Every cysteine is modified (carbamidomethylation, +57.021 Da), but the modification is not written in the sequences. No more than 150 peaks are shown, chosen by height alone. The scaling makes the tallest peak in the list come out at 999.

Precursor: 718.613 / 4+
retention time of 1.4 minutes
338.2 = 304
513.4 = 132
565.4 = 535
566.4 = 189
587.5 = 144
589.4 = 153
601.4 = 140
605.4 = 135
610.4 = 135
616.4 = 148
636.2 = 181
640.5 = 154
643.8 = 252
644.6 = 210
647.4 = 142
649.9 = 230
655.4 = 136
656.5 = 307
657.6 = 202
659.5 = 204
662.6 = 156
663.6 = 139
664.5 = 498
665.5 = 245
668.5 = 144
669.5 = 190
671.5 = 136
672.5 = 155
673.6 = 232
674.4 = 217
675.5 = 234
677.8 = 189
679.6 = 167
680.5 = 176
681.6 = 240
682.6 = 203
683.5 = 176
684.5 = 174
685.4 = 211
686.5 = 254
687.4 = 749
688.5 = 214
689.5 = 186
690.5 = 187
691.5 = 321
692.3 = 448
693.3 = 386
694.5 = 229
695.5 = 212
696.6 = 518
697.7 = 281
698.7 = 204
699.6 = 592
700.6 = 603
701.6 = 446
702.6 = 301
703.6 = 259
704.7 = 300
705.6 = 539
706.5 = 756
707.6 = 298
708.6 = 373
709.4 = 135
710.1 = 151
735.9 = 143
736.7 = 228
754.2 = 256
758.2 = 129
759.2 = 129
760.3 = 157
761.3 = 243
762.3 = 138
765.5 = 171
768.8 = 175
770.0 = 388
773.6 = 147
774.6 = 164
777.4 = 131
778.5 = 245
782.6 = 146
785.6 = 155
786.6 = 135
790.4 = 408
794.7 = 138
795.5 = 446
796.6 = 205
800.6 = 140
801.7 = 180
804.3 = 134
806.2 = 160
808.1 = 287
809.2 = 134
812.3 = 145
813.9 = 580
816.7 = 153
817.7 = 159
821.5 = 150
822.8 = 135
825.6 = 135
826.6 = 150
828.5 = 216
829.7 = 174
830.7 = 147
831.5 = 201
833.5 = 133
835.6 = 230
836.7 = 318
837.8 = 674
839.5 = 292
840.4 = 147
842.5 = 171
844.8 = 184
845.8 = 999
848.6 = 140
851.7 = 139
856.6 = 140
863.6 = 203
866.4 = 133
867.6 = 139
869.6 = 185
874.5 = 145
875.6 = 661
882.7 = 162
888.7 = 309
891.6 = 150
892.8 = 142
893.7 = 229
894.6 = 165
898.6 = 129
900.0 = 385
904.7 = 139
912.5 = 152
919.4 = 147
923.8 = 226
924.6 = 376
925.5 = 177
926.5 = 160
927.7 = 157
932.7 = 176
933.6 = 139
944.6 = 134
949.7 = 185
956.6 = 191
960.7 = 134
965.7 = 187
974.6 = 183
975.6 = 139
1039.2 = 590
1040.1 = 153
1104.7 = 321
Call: IYADKLEADKVATLEDATEMVNLYR
Est. probability: 0.99
Mods: none | Monoisotopic mass: 2870.4372 Da | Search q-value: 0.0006 | Stretches of unproven order: I1-E7, A8-V11, L14-D16, A17-T18, N22-L23
Identified fragments:
338.2	y2 +YR
565.4	y4 +NL
664.5	y5 +V
795.5	y6 +M
924.6	y7 +E
813.9	y14²⁺
833.5	b7
659.5	b12²⁺
710.1	b13²⁺ +T
888.7	b16²⁺ +LED
974.6	b18²⁺ +AT
1039.2	b19²⁺ +E
1104.7	b20²⁺ +M
770.0	b21³⁺ +V
845.8	b23³⁺ +NL
900.0	b24³⁺ +Y
566.4	y4 13C
665.5	y5 13C
796.6	y6 13C
925.5	y7 13C

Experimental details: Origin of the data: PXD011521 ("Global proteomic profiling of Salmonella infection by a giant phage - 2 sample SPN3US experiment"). The study profiles the proteome of Salmonella enterica serovar Typhimurium cells infected with the giant phage SPN3US. It compares them with an uninfected culture at 20 minutes post infection. Each sample's gel lane was cut into six slices that were analysed separately. The protease here was trypsin. Acquired on LTQ Orbitrap Velos. Low-resolution MS/MS; allow 0.5 m/z on fragment masses.